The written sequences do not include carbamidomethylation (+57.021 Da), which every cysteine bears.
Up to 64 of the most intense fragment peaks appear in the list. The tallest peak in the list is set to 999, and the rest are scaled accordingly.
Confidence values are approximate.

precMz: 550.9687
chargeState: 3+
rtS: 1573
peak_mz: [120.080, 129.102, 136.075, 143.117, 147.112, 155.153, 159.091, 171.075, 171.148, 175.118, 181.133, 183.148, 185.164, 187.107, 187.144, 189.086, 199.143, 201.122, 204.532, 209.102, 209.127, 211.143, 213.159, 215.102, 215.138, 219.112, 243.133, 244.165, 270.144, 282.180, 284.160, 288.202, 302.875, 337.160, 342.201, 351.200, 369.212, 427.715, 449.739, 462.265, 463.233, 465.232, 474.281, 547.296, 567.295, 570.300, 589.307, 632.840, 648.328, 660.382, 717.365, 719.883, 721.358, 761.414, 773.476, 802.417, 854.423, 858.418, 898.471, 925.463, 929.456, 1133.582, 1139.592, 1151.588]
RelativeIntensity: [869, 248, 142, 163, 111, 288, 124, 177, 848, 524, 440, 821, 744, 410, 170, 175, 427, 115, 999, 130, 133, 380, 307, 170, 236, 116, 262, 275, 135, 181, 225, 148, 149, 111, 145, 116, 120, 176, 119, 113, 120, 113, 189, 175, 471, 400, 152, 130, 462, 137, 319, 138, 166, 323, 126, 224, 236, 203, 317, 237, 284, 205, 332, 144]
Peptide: unknown
Neutral mass: 1649.884 Da

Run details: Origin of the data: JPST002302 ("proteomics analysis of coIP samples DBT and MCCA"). The sample was taken from Mus musculus. Digested with trypsin. Recorded with HCD fragmentation (instrument: Q Exactive).